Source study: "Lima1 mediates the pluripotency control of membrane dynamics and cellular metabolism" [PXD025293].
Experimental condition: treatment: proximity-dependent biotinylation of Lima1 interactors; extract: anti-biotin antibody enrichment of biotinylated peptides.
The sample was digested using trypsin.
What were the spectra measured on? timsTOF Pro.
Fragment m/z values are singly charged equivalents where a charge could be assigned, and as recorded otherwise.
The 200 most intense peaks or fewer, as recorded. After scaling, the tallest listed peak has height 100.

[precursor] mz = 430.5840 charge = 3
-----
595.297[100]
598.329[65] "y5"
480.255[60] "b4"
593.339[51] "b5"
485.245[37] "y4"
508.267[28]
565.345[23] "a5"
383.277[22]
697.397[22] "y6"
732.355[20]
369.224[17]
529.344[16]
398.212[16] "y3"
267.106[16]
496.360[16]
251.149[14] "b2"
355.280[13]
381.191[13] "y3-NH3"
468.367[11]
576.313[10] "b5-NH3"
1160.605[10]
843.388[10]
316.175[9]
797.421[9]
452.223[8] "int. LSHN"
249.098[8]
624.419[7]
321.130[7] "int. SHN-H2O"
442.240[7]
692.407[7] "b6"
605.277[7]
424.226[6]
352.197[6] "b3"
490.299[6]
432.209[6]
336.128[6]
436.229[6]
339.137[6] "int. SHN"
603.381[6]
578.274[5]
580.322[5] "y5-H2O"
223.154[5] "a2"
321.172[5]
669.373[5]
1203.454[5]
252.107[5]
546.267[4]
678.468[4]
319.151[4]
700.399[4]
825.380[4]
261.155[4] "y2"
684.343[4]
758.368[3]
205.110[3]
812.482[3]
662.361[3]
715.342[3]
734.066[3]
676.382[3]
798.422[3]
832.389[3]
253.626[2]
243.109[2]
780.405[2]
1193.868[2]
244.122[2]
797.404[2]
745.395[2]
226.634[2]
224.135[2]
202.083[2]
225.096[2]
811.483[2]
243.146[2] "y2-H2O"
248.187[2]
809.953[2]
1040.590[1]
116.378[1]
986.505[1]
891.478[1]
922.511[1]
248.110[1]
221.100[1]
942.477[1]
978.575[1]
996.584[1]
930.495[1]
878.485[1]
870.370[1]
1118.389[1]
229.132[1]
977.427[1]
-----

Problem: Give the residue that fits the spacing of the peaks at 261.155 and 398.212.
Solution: The gap amounts to 137.057; the matching residue is histidine (H) at residue mass 137.059.

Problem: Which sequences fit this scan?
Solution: HITQLVLSHNK [firm, 99%]